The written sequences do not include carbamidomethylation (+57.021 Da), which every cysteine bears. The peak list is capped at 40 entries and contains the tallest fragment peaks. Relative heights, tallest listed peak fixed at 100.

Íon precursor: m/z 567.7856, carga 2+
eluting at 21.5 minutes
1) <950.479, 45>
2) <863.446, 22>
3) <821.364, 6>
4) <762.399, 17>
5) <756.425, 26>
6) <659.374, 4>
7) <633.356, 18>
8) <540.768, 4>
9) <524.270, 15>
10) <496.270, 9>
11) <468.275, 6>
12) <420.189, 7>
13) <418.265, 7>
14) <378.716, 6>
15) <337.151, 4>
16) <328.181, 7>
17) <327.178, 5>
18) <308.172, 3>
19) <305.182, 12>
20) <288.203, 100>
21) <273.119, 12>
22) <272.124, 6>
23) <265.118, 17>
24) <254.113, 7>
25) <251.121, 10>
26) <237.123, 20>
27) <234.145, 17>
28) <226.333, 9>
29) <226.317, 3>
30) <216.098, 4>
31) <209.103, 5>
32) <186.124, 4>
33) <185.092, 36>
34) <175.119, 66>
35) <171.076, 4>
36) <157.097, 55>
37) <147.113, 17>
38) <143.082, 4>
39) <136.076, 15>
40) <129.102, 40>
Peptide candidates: {"SPSTESQLASK": 0.99}
PTMs: none; Molecular formula: C46H79N13O20; Mass error: +0.2 ppm; Intensity explained: 47%; Bonds covered: 9 of 10; From protein: Beta-adducin (Add2, Q05764); Position in protein: 530-540; Species: Rattus norvegicus; Observed mass: 1133.557 Da; Order not shown by the fragments: S6-Q7
Ion assignments: 129.102 y(1)-H2O; 147.113 y(1); 157.097 a(2); 185.092 b(2); 216.098 int. SQ; 234.145 y(2); 254.113 b(3)-H2O; 272.124 b(3); 305.182 y(3); 418.265 y(4); 524.270 y(10)²⁺; 633.356 y(6); 762.399 y(7); 863.446 y(8); 950.479 y(9)

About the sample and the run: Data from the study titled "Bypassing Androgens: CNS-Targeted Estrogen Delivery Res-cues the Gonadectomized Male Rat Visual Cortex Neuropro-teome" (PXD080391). Species sampled: Rattus norvegicus. Recorded for this sample: strain: Brown Norway; material: visual cortex; treatment: orchiectomy. Proteolysis was carried out with trypsin. Run on Orbitrap Exploris 480.